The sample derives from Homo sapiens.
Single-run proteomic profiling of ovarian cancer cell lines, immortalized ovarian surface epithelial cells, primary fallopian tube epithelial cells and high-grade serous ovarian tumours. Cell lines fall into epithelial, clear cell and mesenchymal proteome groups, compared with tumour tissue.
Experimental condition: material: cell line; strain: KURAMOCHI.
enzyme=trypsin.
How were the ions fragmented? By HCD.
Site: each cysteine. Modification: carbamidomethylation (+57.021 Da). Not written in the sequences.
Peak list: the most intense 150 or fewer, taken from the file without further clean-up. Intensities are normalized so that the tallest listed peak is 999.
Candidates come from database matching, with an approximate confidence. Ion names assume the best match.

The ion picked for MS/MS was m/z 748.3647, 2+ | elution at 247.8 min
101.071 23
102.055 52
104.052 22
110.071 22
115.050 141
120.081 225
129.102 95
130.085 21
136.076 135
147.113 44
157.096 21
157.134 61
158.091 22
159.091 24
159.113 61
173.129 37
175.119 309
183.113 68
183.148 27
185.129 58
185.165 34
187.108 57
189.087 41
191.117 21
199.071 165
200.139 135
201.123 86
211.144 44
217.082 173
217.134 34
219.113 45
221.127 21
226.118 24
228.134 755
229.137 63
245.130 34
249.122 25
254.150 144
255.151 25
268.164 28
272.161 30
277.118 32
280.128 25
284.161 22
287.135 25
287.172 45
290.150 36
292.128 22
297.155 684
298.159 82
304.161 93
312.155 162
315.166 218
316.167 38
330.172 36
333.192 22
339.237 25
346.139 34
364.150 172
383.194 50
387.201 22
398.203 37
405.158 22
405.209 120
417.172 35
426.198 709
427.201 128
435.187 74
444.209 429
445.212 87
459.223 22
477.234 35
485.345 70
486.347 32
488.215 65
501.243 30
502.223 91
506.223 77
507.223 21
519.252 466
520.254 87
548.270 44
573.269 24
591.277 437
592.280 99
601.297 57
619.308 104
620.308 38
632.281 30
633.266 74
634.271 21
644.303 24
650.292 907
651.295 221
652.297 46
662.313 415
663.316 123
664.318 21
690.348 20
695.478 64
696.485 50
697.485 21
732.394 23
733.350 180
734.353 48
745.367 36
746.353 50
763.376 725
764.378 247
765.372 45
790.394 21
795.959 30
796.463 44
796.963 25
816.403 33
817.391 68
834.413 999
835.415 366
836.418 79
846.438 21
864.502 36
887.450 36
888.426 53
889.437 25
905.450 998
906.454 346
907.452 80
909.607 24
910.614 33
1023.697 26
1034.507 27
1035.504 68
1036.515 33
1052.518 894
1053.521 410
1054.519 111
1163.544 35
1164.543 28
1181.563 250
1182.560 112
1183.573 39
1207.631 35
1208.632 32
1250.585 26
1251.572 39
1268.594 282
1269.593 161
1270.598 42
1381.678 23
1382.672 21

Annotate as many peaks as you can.
* 175.119 = y1
* 304.161 = y2
* 405.209 = y3
* 519.252 = y4
* 650.292 = y5
* 763.376 = y6
* 834.413 = y7
* 905.450 = y8
* 1052.518 = y9
* 1181.563 = y10
* 1268.594 = y11
* 1381.678 = y12
* 115.050 = b1
* 228.134 = b2
* 315.166 = b3
* 444.209 = b4
* 591.277 = b5
* 662.313 = b6
* 733.350 = b7
* 846.438 = b8
* 158.091 = y1-NH3
* 287.135 = y2-NH3
* 387.201 = y3-H2O
* 501.243 = y4-H2O
* 502.223 = y4-NH3
* 632.281 = y5-H2O
* 633.266 = y5-NH3
* 745.367 = y6-H2O
* 746.353 = y6-NH3
* 816.403 = y7-H2O
* 817.391 = y7-NH3
* 888.426 = y8-NH3
* 1034.507 = y9-H2O
* 1163.544 = y10-H2O
* 1250.585 = y11-H2O
* 1251.572 = y11-NH3
* 297.155 = b3-H2O
* 426.198 = b4-H2O
* 573.269 = b5-H2O
* 644.303 = b6-H2O
* 200.139 = a2
* 287.172 = a3
* 157.134 = internal AL-CO
* 173.129 = internal LS-CO
* 183.113 = internal LS-H2O
* 185.129 = internal AL
* 189.087 = internal SE-CO
* 191.117 = internal FA-CO
* 199.071 = internal SE-H2O
* 201.123 = internal LS
* 217.082 = internal SE
* 219.113 = internal FA
* 245.130 = internal LM
* 249.122 = internal EF-CO
* 277.118 = internal EF
* 290.150 = internal FAA
* 316.167 = internal ALM
* 346.139 = internal SEF-H2O
* 364.150 = internal SEF
* 435.187 = internal SEFA
* 477.234 = internal LSEF
* 102.055 = imm. E
* 104.052 = imm. M
* 120.081 = imm. F
* 229.137 = b2 M+1
* 298.159 = b3-H2O M+1
* 427.201 = b4-H2O M+1
* 445.212 = b4 M+1
* 520.254 = y4 M+1
* 592.280 = b5 M+1
* 634.271 = y5-NH3 M+1
* 651.295 = y5 M+1
* 652.297 = y5 M+2
* 663.316 = b6 M+1
* 664.318 = b6 M+2
* 734.353 = b7 M+1
* 764.378 = y6 M+1
* 835.415 = y7 M+1
* 836.418 = y7 M+2
* 889.437 = y8-NH3 M+1
* 906.454 = y8 M+1
* 907.452 = y8 M+2
* 1053.521 = y9 M+1
* 1054.519 = y9 M+2
* 1164.543 = y10-H2O M+1
* 1182.560 = y10 M+1
* 1183.573 = y10 M+2
* 1269.593 = y11 M+1
* 1270.598 = y11 M+2
* 1382.672 = y12 M+1

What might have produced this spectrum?
[Carbamyl]-ALSEFAALMNTER [near certain]

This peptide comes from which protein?
CD109 antigen (CD109, Q6YHK3), residues 1190 to 1202.

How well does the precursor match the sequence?
Calc. m/z 748.3641, error +0.8 ppm.

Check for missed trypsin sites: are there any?
There are none.

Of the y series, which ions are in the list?
y1, y2, y3, y4, y5, y6, y7, y8, y9, y10, y11 and y12.